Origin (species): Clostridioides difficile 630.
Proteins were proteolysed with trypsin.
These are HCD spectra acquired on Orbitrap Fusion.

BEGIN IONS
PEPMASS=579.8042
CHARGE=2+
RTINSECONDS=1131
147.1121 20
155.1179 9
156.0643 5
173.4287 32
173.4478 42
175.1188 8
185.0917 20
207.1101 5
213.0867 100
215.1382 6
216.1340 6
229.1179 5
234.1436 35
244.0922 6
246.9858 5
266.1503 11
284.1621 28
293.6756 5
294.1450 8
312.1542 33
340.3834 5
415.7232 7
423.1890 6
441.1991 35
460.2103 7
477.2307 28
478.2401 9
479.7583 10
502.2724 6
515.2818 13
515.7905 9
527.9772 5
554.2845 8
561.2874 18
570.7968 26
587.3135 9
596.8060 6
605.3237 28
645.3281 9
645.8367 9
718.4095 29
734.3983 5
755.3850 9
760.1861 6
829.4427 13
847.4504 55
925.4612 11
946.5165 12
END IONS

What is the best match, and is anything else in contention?
#1 [Delta:H(2)C(2)]-EGVEIKNESK: 90%

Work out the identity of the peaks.
mz,ion
147.1121,y1
156.0643,b1
185.0917,a2
213.0867,b2
216.1340,y2-H2O
229.1179,int(VE)
234.1436,y2
244.0922,int(NE)
284.1621,a3
294.1450,b3-H2O
312.1542,b3
423.1890,b4-H2O
441.1991,b4
460.2103,y4-NH3
477.2307,y4
502.2724,y9(2+)
554.2845,b5
570.7968,p-H2O(2+)
587.3135,y5-H2O
605.3237,y5
718.4095,y6
829.4427,y7-H2O
847.4504,y7
925.4612,b8
946.5165,y8

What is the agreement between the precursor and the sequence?
The expected m/z is 579.8037, making the error +0.9 ppm.